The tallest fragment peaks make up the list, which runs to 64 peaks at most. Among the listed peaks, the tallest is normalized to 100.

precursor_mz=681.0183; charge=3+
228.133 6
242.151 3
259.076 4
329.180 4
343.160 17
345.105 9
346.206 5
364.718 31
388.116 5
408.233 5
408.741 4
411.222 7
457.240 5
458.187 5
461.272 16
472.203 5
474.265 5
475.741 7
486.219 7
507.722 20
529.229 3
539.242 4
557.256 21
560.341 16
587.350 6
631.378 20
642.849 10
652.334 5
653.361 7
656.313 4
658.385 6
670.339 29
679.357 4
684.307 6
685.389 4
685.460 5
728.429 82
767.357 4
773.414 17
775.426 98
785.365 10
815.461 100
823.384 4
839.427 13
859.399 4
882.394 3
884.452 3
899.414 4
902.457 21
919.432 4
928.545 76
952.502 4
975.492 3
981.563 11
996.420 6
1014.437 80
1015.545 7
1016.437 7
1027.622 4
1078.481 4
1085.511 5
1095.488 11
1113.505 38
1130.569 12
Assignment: (+26)-DKSEAIDNDVISPAVGSGIK, 70%
Labelled peaks: {"461.27": "y(5)", "560.34": "y(6)", "631.38": "y(7)", "728.43": "y(8)", "364.72": "y(8)++", "815.46": "y(9)", "408.23": "y(9)++", "928.55": "y(10)", "1027.62": "y(11)", "486.22": "b(4)", "557.26": "b(5)", "670.34": "b(6)", "785.37": "b(7)", "899.41": "b(8)", "1014.44": "b(9)", "507.72": "b(9)++", "1113.51": "b(10)", "539.24": "b(5)-H2O", "652.33": "b(6)-H2O", "767.36": "b(7)-H2O", "996.42": "b(9)-H2O", "1095.49": "b(10)-H2O", "242.15": "a(2)", "329.18": "a(3)", "1085.51": "a(10)", "228.13": "AVG internal", "343.16": "IDN internal", "345.11": "DND internal", "458.19": "IDND internal"}

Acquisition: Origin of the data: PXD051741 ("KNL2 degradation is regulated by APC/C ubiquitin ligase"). Sample organism: Arabidopsis thaliana. Sample details: extract: IgG bead affinity purification, in-gel tryptic digest. Digestion enzyme: trypsin. Acquisition was done on maXis.